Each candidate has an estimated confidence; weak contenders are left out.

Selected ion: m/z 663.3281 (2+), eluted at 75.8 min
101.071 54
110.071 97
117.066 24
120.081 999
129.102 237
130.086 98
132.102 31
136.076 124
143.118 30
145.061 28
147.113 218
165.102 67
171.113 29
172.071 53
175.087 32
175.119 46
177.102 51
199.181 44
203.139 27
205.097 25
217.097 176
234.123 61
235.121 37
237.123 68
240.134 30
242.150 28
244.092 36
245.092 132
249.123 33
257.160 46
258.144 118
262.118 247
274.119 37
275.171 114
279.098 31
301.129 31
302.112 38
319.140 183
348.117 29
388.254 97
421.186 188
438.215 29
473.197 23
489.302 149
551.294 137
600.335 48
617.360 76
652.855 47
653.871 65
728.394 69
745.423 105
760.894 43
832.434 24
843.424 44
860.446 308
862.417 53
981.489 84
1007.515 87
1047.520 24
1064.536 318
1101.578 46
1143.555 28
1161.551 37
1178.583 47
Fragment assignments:
y1	147.113
y2	275.171
y3	388.254
y4	489.302
y5	617.360
y6	745.423
y7	860.446
y8	1007.515
y9	1064.536
y10	1178.583
b2	262.118
b3	319.140
y1-H2O	129.102
y1-NH3	130.086
y2-H2O	257.160
y2-NH3	258.144
y5-NH3	600.335
y6-NH3	728.394
y7-NH3	843.424
b2-NH3	245.092
b3-H2O	301.129
b3-NH3	302.112
a2	234.123
internal-NG	172.071
internal-GF-CO	177.102
internal-GF	205.097
internal-LQ	242.150
internal-DQ	244.092
internal-DQQT	473.197
imm Q	101.071
imm F	120.081
Putative peptide: FNGFDQQTLQK, near certain
Modified residues: none
Formula: C59H88N16O19
Calculated monoisotopic mass: 1324.6412 Da
Error: +0.4 ppm
Matched intensity: 69%
Bonds covered: 10 of 10
Protein's organism: Homo sapiens
Measured neutral mass: 1324.642 Da
Order taken from the database: none

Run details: Species listed for the study: Homo sapiens and Mus musculus. Peptides were generated by digestion with trypsin. Instrument of acquisition: Q Exactive.